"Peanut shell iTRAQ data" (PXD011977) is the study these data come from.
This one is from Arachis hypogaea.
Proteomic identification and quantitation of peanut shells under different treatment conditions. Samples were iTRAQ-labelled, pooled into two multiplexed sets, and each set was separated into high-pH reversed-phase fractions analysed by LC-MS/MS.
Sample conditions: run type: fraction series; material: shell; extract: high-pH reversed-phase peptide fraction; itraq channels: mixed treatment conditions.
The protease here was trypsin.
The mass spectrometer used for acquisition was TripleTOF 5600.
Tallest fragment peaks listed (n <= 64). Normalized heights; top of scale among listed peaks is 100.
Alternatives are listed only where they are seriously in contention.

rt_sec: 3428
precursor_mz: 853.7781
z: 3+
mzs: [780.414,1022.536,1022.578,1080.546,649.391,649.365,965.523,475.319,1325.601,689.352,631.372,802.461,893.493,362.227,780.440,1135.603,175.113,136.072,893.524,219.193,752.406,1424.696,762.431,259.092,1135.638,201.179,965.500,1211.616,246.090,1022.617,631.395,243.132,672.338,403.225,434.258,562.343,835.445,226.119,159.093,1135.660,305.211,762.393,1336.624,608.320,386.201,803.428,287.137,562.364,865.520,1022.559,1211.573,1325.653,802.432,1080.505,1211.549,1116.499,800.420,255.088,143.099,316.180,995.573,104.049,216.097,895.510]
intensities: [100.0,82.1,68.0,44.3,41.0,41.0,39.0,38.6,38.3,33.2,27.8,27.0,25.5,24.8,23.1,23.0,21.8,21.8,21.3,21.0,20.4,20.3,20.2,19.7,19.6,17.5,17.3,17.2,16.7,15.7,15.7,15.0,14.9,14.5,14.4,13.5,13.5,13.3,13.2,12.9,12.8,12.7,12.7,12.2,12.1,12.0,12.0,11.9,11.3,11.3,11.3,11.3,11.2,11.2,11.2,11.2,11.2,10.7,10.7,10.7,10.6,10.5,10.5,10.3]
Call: [iTRAQ8plex]-GLSSMIEIVNMDYINTAVER [99%]
Modified residues: an iTRAQ 8-plex tag on the N-terminus; Calculated mass: 2558.3027 Da; Precursor error: +3.8 ppm; Bonds covered: 15 of 19; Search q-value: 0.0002
Matched peaks: imm M (104.049) | y(2)-NH3 (287.137) | tag ion (305.211) | b(1) (362.227) | y(3)-NH3 (386.201) | y(3) (403.225) | b(2) (475.319) | b(3) (562.343) | b(4)-H2O (631.372) | b(4) (649.391) | y(6)-NH3 (672.338) | y(6) (689.352) | b(5)-H2O (762.393) | b(5) (780.414) | y(7) (802.432) | b(6) (893.493) | y(8) (965.500) | b(7) (1022.559) | y(9) (1080.546) | b(8) (1135.638) | y(10) (1211.573) | y(11) (1325.601) | y(12) (1424.696)